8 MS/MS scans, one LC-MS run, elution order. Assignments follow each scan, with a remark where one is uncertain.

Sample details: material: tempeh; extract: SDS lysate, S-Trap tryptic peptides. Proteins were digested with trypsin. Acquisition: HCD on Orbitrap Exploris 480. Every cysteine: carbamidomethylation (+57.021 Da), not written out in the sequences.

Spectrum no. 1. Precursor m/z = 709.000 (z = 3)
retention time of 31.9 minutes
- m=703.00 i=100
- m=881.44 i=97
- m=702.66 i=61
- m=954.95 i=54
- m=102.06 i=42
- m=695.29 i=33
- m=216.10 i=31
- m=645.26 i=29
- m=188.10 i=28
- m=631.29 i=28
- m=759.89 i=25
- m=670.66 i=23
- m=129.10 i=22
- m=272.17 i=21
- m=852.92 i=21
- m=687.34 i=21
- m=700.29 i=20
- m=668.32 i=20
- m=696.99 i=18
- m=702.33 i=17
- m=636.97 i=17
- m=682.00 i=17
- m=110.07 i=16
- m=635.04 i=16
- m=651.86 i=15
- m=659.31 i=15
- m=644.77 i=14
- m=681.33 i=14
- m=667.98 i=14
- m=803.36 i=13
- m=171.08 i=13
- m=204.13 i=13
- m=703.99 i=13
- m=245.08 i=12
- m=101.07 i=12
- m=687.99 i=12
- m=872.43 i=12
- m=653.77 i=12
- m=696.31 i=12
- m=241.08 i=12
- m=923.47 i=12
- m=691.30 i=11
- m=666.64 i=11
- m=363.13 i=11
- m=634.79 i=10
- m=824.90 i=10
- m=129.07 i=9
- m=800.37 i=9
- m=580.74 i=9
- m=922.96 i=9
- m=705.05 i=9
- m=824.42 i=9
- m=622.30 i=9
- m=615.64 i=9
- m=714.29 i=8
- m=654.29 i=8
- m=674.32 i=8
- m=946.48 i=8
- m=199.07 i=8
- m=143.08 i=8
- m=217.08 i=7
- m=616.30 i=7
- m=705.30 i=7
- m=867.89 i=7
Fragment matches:
y2	204.13
y14(2+)	651.86
y16(2+)	759.89
y17(2+)	824.42
y18(2+)	852.92
y19(2+)	881.44
y20(2+)	954.95
y20(3+)	636.97
y21(3+)	670.66
b2	216.10
b3	363.13
y1-H2O	129.10
y19-H2O(2+)	872.43
y20-CH4SO(2+)	922.96
b2-NH3	199.07
b13-H2O(2+)	580.74
b14-H2O(2+)	645.26
a2	188.10
prec-CH4SO(3+)	687.34
prec-H2O(3+)	702.66
prec-NH3(3+)	703.00
internal ES	217.08
Imm-E	102.06
Assignment: NTM[+15.9949]GGESEGGGGKEEGKSVIGK as its M+1 isotope
Reliability: 85%
Molecular formula: C84H142N26O36S; Bond coverage: 8 of 21; Observed mass: 2123.978 Da (M+1 peak)

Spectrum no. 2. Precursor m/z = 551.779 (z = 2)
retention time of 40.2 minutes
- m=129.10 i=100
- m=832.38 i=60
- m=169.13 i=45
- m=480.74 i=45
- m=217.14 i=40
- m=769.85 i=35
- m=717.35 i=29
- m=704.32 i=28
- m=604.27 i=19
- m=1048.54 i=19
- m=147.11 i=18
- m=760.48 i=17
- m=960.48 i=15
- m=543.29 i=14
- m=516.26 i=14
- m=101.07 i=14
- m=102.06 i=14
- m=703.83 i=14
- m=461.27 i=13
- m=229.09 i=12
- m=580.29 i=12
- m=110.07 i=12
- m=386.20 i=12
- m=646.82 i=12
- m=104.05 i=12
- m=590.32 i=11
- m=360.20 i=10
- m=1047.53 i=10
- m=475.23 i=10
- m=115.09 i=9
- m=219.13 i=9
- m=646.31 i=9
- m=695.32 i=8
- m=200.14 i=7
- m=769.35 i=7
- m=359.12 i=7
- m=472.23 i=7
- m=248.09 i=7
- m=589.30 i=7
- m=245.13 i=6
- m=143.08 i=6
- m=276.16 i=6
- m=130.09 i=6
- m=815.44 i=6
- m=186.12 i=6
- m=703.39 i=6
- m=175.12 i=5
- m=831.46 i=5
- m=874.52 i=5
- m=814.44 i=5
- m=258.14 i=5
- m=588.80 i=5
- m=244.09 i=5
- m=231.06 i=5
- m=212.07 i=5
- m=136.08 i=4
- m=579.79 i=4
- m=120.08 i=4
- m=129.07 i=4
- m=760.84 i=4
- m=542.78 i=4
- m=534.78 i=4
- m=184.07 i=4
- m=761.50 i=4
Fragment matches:
y1	175.12
y3	360.20
y4	475.23
y5	604.27
y6	717.35
y7	832.38
y8	960.48
y8(2+)	480.74
y9(2+)	516.26
b2	143.08
b4	386.20
y8-NH3(2+)	472.23
a2	115.09
prec-H2O(2+)	542.78
Imm-E	102.06
Assignment: AAKDLEDANR
Reliability: 99%
Molecular formula: C44H75N15O18; Bond coverage: 8 of 9; Observed mass: 1101.543 Da

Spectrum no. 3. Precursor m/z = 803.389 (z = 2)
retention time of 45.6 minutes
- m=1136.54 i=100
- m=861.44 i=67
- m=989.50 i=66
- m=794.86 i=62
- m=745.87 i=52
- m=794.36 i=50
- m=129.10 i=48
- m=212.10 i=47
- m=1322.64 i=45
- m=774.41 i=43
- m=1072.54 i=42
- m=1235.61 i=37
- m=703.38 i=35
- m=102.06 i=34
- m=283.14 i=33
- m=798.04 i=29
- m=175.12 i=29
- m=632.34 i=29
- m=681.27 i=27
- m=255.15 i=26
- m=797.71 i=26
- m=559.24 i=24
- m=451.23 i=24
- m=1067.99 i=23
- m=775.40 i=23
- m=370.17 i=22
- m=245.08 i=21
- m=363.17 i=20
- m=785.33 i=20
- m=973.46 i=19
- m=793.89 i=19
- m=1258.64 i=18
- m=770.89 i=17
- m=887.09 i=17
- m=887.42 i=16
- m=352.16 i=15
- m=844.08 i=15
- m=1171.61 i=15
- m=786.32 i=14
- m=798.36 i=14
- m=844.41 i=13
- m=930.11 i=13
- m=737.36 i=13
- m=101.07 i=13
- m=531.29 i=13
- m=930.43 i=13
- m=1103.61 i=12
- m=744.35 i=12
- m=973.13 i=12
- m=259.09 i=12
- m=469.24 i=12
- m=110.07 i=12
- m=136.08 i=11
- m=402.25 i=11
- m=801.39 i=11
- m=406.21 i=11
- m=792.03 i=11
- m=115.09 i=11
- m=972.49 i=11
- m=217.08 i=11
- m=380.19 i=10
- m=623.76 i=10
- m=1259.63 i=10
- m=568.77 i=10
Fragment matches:
y1	175.12
y3	402.25
y4	531.29
y5	632.34
y6	703.38
y7	774.41
y8	861.44
y9	989.50
y10	1136.54
y10(2+)	568.77
y11	1235.61
y12	1322.64
y14(2+)	745.87
b3	212.10
b4	283.14
b5	370.17
b6	469.24
y8-NH3	844.41
y10-CH4SO	1072.54
y11-CH4SO	1171.61
y12-CH4SO	1258.64
b5-H2O	352.16
b6-H2O	451.23
a4	255.15
prec-CH4SO(2+)	770.89
prec-H2O(2+)	793.89
Imm-Q	101.07
Imm-E	102.06
Assignment: GGPASVM[+15.9949]QSAATENLR as its M+1 isotope
Reliability: 99%
Molecular formula: C64H109N21O25S; Bond coverage: 13 of 15; Observed mass: 1604.763 Da (M+1 peak)

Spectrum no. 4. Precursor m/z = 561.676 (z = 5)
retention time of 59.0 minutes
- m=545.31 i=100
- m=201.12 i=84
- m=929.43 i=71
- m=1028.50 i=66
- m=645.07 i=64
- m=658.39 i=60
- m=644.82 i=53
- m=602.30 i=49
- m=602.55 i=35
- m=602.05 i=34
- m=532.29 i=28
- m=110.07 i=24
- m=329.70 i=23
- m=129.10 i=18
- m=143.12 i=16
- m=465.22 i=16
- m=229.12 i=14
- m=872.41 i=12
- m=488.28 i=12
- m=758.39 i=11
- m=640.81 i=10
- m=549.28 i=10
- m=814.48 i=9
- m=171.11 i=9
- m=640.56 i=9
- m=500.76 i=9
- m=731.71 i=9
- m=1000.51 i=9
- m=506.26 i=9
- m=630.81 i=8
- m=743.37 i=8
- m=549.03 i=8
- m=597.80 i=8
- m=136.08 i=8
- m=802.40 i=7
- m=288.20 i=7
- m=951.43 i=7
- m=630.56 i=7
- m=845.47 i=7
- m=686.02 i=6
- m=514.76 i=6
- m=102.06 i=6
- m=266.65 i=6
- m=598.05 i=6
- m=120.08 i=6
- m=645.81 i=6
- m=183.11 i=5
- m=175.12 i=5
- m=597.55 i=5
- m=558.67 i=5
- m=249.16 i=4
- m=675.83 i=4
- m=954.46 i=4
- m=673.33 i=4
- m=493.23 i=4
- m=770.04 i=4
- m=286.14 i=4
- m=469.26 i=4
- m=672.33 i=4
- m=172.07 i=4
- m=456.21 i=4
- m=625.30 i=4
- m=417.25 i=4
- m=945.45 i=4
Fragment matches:
y1	175.12
y4	532.29
y4(2+)	266.65
y19(2+)	1028.50
y19(3+)	686.02
y20(3+)	731.71
y21(3+)	770.04
y22(3+)	802.40
b2	229.12
b3	286.14
a2	201.12
Imm-E	102.06
Imm-H	110.07
Imm-F	120.08
Imm-Y	136.08
Assignment: DLGNPDHGENFARPILGGSSTHPYPR
Reliability: 35%
Observed mass: 2803.344 Da

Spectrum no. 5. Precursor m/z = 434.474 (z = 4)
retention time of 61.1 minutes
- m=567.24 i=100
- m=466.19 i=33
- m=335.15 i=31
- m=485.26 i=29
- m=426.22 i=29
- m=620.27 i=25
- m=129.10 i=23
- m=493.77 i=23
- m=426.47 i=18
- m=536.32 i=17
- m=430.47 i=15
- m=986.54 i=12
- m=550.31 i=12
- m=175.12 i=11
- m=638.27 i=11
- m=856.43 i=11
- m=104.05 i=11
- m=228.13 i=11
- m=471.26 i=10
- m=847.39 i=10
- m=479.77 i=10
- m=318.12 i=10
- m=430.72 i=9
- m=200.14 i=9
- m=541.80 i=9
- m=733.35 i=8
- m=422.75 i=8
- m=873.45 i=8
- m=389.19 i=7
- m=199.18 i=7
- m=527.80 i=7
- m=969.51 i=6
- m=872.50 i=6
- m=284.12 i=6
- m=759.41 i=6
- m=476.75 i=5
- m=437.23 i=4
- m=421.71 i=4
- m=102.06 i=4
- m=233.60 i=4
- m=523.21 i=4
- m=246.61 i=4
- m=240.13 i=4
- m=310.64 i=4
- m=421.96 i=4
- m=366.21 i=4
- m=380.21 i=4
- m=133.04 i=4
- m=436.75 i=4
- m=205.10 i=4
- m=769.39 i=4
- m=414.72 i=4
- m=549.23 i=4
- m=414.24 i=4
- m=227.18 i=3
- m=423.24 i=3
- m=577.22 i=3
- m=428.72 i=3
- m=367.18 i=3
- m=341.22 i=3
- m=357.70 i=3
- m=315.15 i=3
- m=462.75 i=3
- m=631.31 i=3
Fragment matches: -
Assignment: unassigned
Observed mass: 1733.867 Da

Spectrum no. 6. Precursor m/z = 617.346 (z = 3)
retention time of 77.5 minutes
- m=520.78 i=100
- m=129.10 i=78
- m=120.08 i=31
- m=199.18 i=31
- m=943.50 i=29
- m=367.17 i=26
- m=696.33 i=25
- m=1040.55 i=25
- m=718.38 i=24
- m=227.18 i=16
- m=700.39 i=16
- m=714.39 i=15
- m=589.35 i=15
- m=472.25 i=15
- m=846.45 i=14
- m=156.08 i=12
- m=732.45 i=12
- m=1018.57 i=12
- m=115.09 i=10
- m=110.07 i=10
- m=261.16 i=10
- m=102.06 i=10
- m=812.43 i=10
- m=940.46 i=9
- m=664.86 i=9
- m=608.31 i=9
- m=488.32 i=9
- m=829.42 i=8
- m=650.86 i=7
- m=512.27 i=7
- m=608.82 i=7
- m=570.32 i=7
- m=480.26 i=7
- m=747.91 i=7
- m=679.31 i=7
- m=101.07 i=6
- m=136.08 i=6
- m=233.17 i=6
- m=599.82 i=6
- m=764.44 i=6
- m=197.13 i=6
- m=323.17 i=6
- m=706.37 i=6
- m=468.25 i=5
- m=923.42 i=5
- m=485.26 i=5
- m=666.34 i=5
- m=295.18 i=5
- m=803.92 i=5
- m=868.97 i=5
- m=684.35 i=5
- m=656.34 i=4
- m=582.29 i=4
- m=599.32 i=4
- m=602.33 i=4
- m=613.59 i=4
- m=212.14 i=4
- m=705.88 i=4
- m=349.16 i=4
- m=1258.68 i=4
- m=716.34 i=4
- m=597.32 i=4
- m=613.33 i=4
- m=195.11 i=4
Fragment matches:
y1	156.08
y3	367.17
y4	480.26
y9	1018.57
y13(2+)	747.91
y14(2+)	812.43
y15(2+)	868.97
b2	227.18
y3-H2O	349.16
y14-NH3(2+)	803.92
b5-H2O	599.32
a2	199.18
Imm-E	102.06
Imm-H	110.07
Imm-F	120.08
Assignment: ILEFNSKPNTLLLPNH
Reliability: 90%
Molecular formula: C85H136N22O24; Bond coverage: 7 of 15; Observed mass: 1849.016 Da

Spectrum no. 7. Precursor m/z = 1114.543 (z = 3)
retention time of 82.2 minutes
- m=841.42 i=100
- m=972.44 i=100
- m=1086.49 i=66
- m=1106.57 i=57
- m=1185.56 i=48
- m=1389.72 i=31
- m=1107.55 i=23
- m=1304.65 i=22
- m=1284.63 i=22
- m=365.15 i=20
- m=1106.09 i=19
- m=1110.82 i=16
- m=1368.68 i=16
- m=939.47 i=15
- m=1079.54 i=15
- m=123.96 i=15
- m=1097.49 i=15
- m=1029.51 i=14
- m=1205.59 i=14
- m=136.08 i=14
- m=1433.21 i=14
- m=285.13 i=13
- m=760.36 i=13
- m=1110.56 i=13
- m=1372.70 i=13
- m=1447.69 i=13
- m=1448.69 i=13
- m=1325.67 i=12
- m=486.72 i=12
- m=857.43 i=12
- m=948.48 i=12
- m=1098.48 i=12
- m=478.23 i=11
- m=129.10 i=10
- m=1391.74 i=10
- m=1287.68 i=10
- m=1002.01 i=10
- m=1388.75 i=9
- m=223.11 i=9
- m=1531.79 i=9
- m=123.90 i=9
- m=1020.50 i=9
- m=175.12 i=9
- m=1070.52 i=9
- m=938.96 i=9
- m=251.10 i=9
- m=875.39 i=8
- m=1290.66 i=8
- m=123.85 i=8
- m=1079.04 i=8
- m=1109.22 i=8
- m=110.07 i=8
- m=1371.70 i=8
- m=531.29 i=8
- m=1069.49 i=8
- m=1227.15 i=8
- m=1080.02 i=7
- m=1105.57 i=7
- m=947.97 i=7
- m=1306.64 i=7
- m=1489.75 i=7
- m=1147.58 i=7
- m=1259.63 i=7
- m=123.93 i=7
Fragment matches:
y1	175.12
y4	531.29
y6	760.36
y7	875.39
y8	972.44
y8(2+)	486.72
y9	1086.49
y10	1185.56
y11	1284.63
y12	1447.69
y25(2+)	1368.68
b2	251.10
b3	365.15
b4	478.23
b11	1205.59
b12	1304.65
b18(2+)	947.97
b19(2+)	1029.51
b20(2+)	1079.04
b17-H2O(2+)	857.43
b18-H2O(2+)	938.96
b18-NH3(2+)	939.47
b19-H2O(2+)	1020.50
b20-NH3(2+)	1070.52
a2	223.11
Imm-Y	136.08
b20(2+) M+1	1079.54
y12 M+1	1448.69
Assignment: SYNLQSGDALRVPAGTTYYVVNPDNDENLR
Reliability: 99%
Molecular formula: C144H221N41O51; Bond coverage: 15 of 29; Observed mass: 3340.607 Da

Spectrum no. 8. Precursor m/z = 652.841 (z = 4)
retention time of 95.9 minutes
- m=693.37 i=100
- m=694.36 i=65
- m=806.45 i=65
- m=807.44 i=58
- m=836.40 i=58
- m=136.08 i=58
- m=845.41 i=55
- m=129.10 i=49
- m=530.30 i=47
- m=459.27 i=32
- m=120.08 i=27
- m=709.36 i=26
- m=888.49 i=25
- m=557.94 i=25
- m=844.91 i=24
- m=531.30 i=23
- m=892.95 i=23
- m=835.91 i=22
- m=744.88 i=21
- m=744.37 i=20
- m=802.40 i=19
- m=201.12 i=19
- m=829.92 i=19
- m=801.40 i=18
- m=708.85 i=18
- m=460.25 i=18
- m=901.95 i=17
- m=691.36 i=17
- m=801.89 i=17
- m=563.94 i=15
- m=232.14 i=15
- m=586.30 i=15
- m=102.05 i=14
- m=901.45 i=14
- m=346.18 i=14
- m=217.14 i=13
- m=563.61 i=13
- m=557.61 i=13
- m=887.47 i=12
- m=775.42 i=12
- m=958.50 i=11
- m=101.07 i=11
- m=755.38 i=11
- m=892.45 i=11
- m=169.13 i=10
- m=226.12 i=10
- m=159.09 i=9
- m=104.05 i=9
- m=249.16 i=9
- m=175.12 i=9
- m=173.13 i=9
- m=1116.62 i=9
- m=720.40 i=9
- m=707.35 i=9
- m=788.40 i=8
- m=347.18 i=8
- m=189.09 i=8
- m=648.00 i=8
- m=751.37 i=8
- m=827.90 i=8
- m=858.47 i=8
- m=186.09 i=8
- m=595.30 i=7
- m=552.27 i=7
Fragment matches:
y1	175.12
y2	232.14
y3	346.18
y4	459.27
y5	530.30
y6	693.37
y7	806.45
b6	691.36
b7	788.40
b10(2+)	595.30
b12(2+)	709.36
b13(2+)	744.88
b14(2+)	801.89
b15(2+)	845.41
b15(3+)	563.94
b16(2+)	901.95
b17(2+)	958.50
b2-NH3	226.12
b15-H2O(2+)	836.40
b16-H2O(2+)	892.95
internal SI-CO	173.13
internal NA	186.09
internal SI	201.12
Imm-M	104.05
Imm-F	120.08
Imm-Y	136.08
b14(2+) M+1	802.40
Assignment: KNAMFVPHYTLN[+0.9840]ANSIIYALNGR
Reliability: 60%
Alternatives: KNAMFVPHYTLNAN[+0.9840]SIIYALNGR, probability 35%
Observed mass: 2607.335 Da